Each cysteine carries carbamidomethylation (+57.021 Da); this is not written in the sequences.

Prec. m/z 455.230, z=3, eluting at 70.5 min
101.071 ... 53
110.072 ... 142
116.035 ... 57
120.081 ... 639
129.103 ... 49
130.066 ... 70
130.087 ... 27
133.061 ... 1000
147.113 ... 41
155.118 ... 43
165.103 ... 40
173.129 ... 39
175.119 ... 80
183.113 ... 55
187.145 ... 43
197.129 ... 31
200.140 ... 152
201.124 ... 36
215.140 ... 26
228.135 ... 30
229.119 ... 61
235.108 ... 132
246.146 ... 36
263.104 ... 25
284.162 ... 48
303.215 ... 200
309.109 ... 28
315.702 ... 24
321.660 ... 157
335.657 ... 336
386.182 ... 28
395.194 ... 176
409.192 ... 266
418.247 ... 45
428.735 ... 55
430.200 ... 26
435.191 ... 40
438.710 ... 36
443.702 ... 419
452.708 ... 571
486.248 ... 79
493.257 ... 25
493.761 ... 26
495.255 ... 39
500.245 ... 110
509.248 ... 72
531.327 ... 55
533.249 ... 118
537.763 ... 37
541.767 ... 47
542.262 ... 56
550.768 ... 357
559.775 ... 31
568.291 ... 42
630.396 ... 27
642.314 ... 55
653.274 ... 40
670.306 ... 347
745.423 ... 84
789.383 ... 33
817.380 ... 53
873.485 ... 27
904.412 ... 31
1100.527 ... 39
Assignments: 133.061 -> y1+ +N; 246.146 -> y2+ +L; 533.249 -> b4+; 670.306 -> b5+ +H; 335.657 -> b5++; 817.380 -> b6+ +F; 409.192 -> b6++; 904.412 -> b7+ +S; 452.708 -> b7++; 509.248 -> b8++ +L; 559.775 -> b9++ +T; 116.035 -> y1-NH3+; 228.135 -> y2-H2O+; 229.119 -> y2-NH3+; 443.702 -> b7-H2O++; 500.245 -> b8-H2O++; 1100.527 -> b9-H2O+; 550.768 -> b9-H2O++; 642.314 -> a5+; 789.383 -> a6+; 173.129 -> internal-SL-CO; 183.113 -> internal-SL-H2O; 187.145 -> internal-LT-CO; 197.129 -> internal-LT-H2O; 201.124 -> internal-SL; 215.140 -> internal-LT; 235.108 -> internal-FS; 110.072 -> immonium H; 120.081 -> immonium F
Putative peptide: DRFNHFSLTLN [0.99]
Mods: none | Elemental formula: C61H90N18O18 | Calculated mass: 1362.6680 Da | Explained intensity: 72% | Backbone bonds with an ion: 7 of 10 | Observed mass: 1362.668 Da

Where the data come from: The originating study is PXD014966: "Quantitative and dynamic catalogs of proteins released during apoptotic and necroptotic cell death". In terms of species, the sample is from Homo sapiens. Experimental condition: time: 7 h; method: label-free. The proteins had been digested by trypsin. Fragmentation method: HCD.